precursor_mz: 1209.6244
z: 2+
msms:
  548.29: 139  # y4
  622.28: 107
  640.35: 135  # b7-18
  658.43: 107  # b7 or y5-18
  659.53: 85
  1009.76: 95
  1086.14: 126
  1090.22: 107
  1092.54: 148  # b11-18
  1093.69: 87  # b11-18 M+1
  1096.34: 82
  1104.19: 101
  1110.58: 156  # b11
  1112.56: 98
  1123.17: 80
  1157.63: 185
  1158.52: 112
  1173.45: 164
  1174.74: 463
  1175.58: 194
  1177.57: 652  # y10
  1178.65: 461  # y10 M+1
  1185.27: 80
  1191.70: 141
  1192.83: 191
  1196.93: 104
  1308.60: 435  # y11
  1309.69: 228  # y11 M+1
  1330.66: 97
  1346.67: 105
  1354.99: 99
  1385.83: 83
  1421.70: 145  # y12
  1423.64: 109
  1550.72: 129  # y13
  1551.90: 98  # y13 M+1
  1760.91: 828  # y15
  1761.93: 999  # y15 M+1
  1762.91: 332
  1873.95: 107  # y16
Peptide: SDLGTALPIEIMPAGEFQPLYR
How sure: 0.90
Elemental formula: C110H172N26O33S
Error: +1.7 ppm
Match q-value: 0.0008

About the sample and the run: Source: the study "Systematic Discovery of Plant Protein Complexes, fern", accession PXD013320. The material is from Ceratopteris richardii. Recorded for this sample: run type: fraction series; material: frond extract; extract: native extract, size exclusion chromatography. Protease used: trypsin. Measured on Orbitrap Fusion. Fragment m/z values are accurate only to about 0.5.